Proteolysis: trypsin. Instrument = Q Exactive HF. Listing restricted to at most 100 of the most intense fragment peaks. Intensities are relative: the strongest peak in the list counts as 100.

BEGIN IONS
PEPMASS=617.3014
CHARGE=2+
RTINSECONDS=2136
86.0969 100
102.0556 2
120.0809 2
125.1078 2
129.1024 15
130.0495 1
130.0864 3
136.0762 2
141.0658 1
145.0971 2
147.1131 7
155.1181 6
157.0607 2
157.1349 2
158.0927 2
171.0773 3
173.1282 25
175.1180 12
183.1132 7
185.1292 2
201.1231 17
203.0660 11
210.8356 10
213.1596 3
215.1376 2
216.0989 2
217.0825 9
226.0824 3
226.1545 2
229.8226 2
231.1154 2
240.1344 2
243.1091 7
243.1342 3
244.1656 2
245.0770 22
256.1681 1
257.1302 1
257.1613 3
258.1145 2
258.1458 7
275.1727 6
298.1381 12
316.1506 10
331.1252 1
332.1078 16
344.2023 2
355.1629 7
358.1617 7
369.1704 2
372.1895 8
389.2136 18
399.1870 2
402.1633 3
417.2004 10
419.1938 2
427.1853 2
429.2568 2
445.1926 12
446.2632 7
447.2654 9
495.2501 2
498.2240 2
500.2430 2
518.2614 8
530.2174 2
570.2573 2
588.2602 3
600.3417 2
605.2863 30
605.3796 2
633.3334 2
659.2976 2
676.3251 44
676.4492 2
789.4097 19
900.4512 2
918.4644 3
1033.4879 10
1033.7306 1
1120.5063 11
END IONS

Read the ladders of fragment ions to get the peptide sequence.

Precursor m/z 617.3014, charge 2+, neutral mass 1232.588 Da.

y ladder (C-terminus first), start = water + proton (19.018):
y1 147.1131: +128.0953 = K
y2 275.1727: +128.0596 = Q
y3 389.2136: +114.0409 = N
y4 518.2614: +129.0478 = E
y5 605.2863: +87.0249 = S
y6 676.3251: +71.0388 = A
y7 789.4097: +113.0846 = L/I
y8 918.4644: +129.0547 = E
y9 1033.4879: +115.0235 = D
y10 1120.5063: +87.0184 = S
Remaining mass between the last y ion and MH+: 113.09 = L/I

b ladder (N-terminus first), start = proton (1.007):
b2 201.1231: +200.1158 = possibly L/I + S, or T + V (order not shown)
b3 316.1506: +115.0275 = D
b4 445.1926: +129.0420 = E

Peptide: LSDELASENQK | calculated mass: 1232.588 Da. These steps cannot tell L from I.

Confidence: 99%
Peak assignments:
* 86.0969 = imm(L/I)
* 676.3251 = y6
* 605.2863 = y5
* 173.1282 = a2
* 245.0770 = internal DE
* 789.4097 = y7
* 389.2136 = y3
* 201.1231 = b2
* 332.1078 = internal SDE
* 129.1024 = y1-H2O
* 298.1381 = b3-H2O
* 445.1926 = b4
* 203.0660 = internal SD
* 1120.5063 = y10
* 316.1506 = b3
* 417.2004 = a4
* 1033.4879 = y9
* 217.0825 = internal SE
* 372.1895 = y3-NH3
* 518.2614 = y4
* 358.1617 = internal DEL
* 183.1132 = b2-H2O
* 147.1131 = y1
* 258.1458 = y2-NH3
* 243.1091 = internal NQ
* 275.1727 = y2
* 918.4644 = y8
* 257.1613 = y2-H2O
* 243.1342 = internal EL
* 130.0864 = y1-NH3
* 588.2602 = y5-NH3
* 402.1633 = internal ASEN
* 185.1292 = internal LA
* 215.1376 = internal EL-CO
* 500.2430 = y4-H2O
* 427.1853 = b4-H2O
* 102.0556 = imm(E)
* 900.4512 = y8-H2O
* 659.2976 = y6-NH3
* 157.1349 = internal LA-CO
* 331.1252 = internal SEN